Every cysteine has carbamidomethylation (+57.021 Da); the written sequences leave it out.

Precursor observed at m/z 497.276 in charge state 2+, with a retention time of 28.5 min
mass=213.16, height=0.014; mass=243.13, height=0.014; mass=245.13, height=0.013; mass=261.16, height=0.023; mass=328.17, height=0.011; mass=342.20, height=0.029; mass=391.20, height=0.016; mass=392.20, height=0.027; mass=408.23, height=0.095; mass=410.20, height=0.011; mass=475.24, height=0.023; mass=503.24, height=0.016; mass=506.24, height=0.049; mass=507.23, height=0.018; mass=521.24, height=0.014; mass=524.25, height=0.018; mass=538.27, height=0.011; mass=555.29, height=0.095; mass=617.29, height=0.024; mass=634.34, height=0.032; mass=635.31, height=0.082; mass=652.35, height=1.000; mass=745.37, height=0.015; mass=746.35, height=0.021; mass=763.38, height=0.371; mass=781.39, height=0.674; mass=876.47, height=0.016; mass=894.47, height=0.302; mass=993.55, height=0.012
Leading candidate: VLEPFFNK, probability 0.99
Chemical formula: C49H72N10O12 | Monoisotopic mass: 992.5331 Da | Backbone bonds with an ion: 6 of 7 | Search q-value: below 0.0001 | Precursor neutral mass: 992.537 Da | Stretches of unproven order: N7-K8
Peak assignments:
| m/z | ion |
|---|---|
| 652.35 | y5 |
| 781.39 | y6 |
| 763.38 | y6-H2O |
| 894.47 | y7 |
| 408.23 | y3 |
| 555.29 | y4 |
| 506.24 | int. PFFN |
| 342.20 | b3 |
| 392.20 | int. PFF |
| 261.16 | y2 |
| 876.47 | y7-H2O |
| 391.20 | y6^2 |
| 521.24 | int. EPFF |
| 243.13 | int. LE |
| 245.13 | int. PF |
| 538.27 | y4-NH3 |

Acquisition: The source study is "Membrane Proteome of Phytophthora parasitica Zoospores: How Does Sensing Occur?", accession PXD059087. Taxonomy: Phytophthora nicotianae. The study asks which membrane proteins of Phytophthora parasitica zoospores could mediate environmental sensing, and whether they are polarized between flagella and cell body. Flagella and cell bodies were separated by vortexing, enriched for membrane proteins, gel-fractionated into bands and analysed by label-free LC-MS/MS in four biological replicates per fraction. The digesting enzyme was trypsin. Which instrument? timsTOF Pro.